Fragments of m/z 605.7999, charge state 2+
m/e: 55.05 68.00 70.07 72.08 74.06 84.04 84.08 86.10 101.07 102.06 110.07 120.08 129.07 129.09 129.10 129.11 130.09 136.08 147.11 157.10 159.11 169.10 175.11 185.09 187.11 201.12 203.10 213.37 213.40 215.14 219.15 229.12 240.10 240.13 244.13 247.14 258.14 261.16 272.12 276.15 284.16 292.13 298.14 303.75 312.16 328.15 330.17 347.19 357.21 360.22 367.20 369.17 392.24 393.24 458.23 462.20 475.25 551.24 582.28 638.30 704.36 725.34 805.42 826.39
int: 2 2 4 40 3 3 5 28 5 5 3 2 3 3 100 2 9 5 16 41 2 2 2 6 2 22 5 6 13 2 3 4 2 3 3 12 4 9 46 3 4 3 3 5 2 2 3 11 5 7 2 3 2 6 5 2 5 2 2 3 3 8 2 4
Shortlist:
  GVDLTSYQAEK (confident, 99%)
Modifications: none
Chemical formula: C52H83N13O20
Mass error: -2.1 ppm
Intensity explained: 74%
Bonds covered: 9 of 10
Source protein: Arabinogalactan endo-beta-1,4-galactanase (R53137_KAKDMLNK_00482, A0ABN9YN89)
Protein positions: 210-220
Protein's organism: Fructobacillus tropaeoli
Neutral mass: 1209.585 Da
Ion assignments:
mz,ion
72.08,imm. V
74.06,imm. T
84.04,imm. E-H2O
84.08,imm. K-NH3
86.10,imm. L/I
101.07,imm. Q
102.06,imm. E
129.10,a2
130.09,y1-NH3
136.08,imm. Y
147.11,y1
157.10,b2
201.12,internal-DL-CO
215.14,internal-LT
229.12,internal-DL
244.13,a3
258.14,y2-H2O
272.12,b3
276.15,y2
292.13,internal-YQ
330.17,y3-NH3
347.19,y3
367.20,b4-H2O
458.23,y4-NH3
475.25,y4
638.30,y5
725.34,y6
826.39,y7

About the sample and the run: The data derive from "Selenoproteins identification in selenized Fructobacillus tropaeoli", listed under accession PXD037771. Sampled organism(s): Fructobacillus tropaeoli. The sample: strain: CRL 2034; material: cell-free extract; medium: MRSf; time: 24 h growth; extract: size-exclusion chromatography selenium peak fraction, trypsin digest. Digestion protease: trypsin. Instrument: Q Exactive HF (fragmentation by HCD).